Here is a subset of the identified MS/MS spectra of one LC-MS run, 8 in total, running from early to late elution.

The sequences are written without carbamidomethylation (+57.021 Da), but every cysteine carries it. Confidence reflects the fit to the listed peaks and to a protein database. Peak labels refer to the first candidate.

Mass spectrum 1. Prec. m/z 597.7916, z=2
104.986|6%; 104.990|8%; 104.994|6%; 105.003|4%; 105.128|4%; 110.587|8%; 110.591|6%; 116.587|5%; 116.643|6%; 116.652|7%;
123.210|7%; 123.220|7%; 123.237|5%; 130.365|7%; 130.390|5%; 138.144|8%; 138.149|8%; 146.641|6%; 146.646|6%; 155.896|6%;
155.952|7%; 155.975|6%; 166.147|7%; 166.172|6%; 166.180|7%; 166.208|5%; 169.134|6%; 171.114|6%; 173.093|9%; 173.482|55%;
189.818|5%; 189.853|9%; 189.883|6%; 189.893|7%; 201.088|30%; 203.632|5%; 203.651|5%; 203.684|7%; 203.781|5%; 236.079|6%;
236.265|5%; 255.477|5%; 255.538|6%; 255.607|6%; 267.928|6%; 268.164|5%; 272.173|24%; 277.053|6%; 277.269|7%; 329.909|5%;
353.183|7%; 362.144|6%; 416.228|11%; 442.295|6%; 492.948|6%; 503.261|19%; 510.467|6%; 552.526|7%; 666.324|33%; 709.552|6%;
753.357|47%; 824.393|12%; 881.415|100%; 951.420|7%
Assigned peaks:
- 881.42: y9
- 753.36: y7
- 666.32: y6
- 201.09: b2
- 503.26: y5
- 824.39: y8
- 416.23: y4
- 173.09: a2
- 353.18: b4-H2O
First choice: EAIGASYSPSGR (confidence 99%)
Chemical formula: C50H79N15O19

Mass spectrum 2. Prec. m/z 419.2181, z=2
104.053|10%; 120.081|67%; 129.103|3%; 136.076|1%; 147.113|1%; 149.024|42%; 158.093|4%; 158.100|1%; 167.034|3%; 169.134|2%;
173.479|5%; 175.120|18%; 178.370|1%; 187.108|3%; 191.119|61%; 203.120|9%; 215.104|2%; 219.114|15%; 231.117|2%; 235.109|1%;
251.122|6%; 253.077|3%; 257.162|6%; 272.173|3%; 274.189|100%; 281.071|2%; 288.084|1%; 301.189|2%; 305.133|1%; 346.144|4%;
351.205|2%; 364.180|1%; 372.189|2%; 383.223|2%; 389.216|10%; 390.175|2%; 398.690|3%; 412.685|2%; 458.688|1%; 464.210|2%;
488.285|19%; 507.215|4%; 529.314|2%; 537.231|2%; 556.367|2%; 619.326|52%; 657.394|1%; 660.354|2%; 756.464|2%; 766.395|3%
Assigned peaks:
- 274.19: y2
- 120.08: immonium F
- 191.12: a2
- 619.33: y5
- 488.29: y4
- 175.12: y1
- 219.11: b2
- 104.05: immonium M
- 389.22: y3
- 203.12: internal MV-CO
- 257.16: y2-NH3
- 346.14: internal MVD
- 158.09: y1-NH3
- 187.11: internal VD-CO
- 766.40: y6
- 215.10: internal VD
- 372.19: y3-NH3
- 231.12: internal MV
First choice: AFMVDVR (confidence 99%)
Chemical formula: C37H60N10O10S

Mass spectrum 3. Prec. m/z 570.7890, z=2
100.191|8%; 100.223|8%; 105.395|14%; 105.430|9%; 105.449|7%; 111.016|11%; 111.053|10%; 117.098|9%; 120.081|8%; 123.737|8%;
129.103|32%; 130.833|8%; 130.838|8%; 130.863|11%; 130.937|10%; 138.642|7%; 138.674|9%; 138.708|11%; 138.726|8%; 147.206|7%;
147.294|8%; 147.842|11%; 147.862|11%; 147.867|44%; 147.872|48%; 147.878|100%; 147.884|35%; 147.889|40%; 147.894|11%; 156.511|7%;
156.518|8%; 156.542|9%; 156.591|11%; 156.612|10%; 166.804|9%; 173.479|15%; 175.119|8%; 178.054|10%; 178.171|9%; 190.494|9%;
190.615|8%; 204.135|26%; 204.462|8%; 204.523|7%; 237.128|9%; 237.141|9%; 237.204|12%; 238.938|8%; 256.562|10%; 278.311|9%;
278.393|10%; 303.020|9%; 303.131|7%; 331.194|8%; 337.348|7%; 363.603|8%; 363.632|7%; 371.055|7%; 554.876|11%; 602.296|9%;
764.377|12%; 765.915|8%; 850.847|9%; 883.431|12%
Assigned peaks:
- 129.10: y1-H2O
- 204.14: y2
- 883.43: y8
- 602.30: b5
- 120.08: immonium F
First choice: KENMVTSFGK (confidence 90%)
Chemical formula: C49H81N13O16S

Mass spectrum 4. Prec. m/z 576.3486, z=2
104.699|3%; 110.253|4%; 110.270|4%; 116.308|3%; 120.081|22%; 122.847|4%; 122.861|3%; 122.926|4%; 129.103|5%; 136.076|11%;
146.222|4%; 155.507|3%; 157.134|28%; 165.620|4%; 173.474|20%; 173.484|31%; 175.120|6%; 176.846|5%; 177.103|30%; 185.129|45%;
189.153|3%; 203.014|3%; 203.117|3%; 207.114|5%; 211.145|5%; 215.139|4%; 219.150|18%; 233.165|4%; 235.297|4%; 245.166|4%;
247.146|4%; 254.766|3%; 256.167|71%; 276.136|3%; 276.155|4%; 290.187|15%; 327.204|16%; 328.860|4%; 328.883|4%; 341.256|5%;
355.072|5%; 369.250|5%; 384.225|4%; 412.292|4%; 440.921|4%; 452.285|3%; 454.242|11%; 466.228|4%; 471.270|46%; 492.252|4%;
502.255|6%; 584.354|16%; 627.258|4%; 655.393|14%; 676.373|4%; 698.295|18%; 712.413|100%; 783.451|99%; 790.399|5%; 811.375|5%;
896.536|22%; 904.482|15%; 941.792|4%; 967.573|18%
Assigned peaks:
- 712.41: y8
- 783.45: y9
- 256.17: b3
- 471.27: y5
- 185.13: b2
- 157.13: a2
- 896.54: y10
- 967.57: y11
- 584.35: y6
- 655.39: y7
- 454.24: y5-NH3
- 175.12: y1
- 211.15: internal LP
- 341.26: a4
- 369.25: b4
First choice: ALALAGALPAGAR (confidence 99%)
Chemical formula: C51H90N16O14

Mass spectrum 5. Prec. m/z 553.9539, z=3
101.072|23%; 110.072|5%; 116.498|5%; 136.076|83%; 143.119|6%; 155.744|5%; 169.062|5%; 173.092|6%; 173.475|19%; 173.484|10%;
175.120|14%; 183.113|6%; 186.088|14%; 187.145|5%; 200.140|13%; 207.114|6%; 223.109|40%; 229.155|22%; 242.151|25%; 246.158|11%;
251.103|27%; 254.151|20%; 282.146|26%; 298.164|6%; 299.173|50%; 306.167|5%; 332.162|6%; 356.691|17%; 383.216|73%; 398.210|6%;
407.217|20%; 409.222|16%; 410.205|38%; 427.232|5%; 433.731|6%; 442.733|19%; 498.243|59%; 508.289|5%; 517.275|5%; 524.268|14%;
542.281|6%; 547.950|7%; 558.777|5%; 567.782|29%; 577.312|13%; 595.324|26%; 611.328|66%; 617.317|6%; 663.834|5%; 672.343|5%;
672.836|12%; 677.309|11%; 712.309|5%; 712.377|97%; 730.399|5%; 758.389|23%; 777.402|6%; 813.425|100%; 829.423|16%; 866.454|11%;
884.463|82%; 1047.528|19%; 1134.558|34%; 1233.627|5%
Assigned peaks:
- 813.43: y7
- 712.38: y6
- 136.08: immonium Y
- 884.46: y8
- 383.22: y3
- 611.33: y5
- 498.24: y4
- 299.17: b3
- 223.11: internal SY-CO
- 410.21: b4-NH3
- 1134.56: y10
- 567.78: y10++
- 251.10: internal SY
- 595.32: b6-H2O
- 282.15: b3-NH3
- 242.15: internal LQ
- 101.07: a1
- 758.39: b7-H2O
- 407.22: y7++
- 1047.53: y9
- 442.73: y8++
- 356.69: y6++
- 829.42: b8-H2O
- 409.22: b4-H2O
- 524.27: y9++
- 186.09: b2
- 175.12: y1
- 672.84: y12-NH3++
- 866.45: y8-H2O
- 246.16: y2
- 547.95: precursor-H2O+++
- 433.73: y8-H2O++
- 398.21: y7-H2O++
- 617.32: y11++
- 173.09: internal AT
- 169.06: b2-NH3
- 558.78: y10-H2O++
- 508.29: b5-H2O
- 306.17: y5++
- 1233.63: y11
- 672.34: y12-H2O++
- 110.07: immonium H
- 427.23: b4
First choice: QGLQVSYATTLDHAR (confidence 99%)
Chemical formula: C71H114N22O24

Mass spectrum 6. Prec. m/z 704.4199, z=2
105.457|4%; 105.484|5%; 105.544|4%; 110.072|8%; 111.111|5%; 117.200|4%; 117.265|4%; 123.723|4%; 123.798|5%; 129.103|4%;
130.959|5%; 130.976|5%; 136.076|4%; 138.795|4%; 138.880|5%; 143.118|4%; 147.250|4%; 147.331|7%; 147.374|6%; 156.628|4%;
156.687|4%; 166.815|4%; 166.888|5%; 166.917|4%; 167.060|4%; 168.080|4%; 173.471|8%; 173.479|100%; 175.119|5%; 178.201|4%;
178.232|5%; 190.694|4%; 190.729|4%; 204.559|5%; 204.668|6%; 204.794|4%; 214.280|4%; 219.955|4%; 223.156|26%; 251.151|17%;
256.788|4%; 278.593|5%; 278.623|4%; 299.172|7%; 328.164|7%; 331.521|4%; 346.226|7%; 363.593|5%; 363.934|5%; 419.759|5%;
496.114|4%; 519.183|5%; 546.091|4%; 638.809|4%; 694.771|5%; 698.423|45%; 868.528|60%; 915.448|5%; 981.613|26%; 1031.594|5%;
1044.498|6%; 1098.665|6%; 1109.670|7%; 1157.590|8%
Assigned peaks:
- 868.53: y8
- 698.42: y6
- 981.61: y9
- 328.16: internal AQQ
- 299.17: b3
- 1109.67: y10
- 175.12: y1
- 143.12: a2
First choice: VAQQIGIPAIIER (confidence 90%)
Chemical formula: C63H110N18O18

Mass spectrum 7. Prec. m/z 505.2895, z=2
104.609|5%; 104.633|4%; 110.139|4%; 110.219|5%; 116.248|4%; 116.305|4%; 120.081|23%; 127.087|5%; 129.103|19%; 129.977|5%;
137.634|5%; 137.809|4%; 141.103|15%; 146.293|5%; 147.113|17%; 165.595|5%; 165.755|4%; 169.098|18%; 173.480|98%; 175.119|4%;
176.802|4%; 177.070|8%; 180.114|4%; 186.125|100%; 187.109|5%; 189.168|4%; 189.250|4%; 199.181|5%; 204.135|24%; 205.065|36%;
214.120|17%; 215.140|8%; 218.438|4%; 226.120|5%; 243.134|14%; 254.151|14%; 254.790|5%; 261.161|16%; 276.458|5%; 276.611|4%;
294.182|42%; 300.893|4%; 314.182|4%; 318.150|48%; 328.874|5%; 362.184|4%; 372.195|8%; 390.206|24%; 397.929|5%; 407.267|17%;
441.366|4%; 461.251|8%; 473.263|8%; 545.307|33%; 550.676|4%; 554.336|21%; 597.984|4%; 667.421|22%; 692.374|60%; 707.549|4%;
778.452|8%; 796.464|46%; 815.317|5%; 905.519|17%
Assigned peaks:
- 186.13: a2
- 796.46: y6
- 294.18: y2
- 390.21: internal ELF
- 120.08: immonium F
- 667.42: y5
- 554.34: y4
- 129.10: y1-H2O
- 407.27: y3
- 147.11: y1
- 214.12: b2
- 372.20: internal ELF-H2O
- 778.45: y6-H2O
First choice: NVELFIFK (confidence 99%)
Chemical formula: C50H76N10O12

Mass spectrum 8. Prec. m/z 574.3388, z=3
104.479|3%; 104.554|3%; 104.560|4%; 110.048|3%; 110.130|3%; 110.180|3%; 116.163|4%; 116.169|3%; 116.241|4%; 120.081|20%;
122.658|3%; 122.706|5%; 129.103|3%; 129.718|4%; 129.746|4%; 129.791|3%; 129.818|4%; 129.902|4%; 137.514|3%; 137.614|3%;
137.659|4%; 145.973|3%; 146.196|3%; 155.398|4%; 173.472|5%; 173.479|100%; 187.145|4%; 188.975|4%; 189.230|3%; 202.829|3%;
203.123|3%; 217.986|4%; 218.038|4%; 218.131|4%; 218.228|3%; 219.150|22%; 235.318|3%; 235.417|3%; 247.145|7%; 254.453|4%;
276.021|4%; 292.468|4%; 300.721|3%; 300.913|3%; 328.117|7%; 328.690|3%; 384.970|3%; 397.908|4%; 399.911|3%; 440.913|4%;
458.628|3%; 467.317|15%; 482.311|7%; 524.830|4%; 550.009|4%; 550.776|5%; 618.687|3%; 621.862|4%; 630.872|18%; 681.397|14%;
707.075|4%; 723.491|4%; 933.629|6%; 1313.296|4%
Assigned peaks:
- 219.15: a2
- 120.08: immonium F
- 630.87: y11++
- 467.32: y8++
- 681.40: y12++
- 247.15: b2
- 328.12: internal PDD
- 482.31: y4
- 933.63: y8
- 524.83: y9++
- 723.49: y6
- 621.86: y11-H2O++
First choice: FVLTPDDPLLKPIRP (confidence 99%)
Chemical formula: C82H133N19O21

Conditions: The sample is from Nitratidesulfovibrio vulgaris str. Hildenborough. Sample details: strain: Hildenborough DSM 644; material: whole cell pellet; treatment: no sulfamethoxazole; dose: 0 µM; medium: hydrogen, acetate, sulfate; time: day 31, late stationary phase; extract: tryptic digest of crude extract. Cleavage enzyme: trypsin. The peptide ions were fragmented by HCD; the mass spectrometer was Orbitrap Fusion.